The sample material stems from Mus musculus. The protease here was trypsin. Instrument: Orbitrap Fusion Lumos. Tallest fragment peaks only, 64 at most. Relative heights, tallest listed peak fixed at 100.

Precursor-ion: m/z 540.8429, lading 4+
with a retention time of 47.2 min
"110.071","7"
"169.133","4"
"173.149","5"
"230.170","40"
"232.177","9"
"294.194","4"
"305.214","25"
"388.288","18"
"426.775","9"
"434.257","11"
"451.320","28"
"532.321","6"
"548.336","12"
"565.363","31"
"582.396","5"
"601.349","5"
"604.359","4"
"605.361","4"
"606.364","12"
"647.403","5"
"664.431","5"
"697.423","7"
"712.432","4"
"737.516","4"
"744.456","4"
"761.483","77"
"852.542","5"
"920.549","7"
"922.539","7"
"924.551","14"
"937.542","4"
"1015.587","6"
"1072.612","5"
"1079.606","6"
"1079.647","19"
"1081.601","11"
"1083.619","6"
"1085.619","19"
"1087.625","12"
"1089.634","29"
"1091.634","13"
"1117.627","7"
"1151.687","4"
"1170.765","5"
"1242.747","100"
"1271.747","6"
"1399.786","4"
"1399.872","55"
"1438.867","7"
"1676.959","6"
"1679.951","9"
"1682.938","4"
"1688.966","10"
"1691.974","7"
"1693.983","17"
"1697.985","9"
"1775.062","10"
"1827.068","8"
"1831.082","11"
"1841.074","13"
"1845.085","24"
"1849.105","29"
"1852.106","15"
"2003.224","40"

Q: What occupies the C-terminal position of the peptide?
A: Lysine, K.

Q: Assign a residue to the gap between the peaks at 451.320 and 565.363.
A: The difference is 114.043, which corresponds to asparagine (N), residue mass 114.043.

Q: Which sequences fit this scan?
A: (tmtpro)-K(tmtpro)DK(tmtpro)DPVNK(tmtpro) (0.99)

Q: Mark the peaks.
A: intact tag 305.21; b2(2+) 426.78; y1 451.32; y2-NH3 548.34; y2 565.36; y3-NH3 647.40; y3 664.43; b1 737.52; y4-NH3 744.46; y4 761.48; b2 852.54; b4 1399.87

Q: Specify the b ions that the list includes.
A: b1, b2 and b4.

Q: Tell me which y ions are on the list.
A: y1, y2, y3 and y4.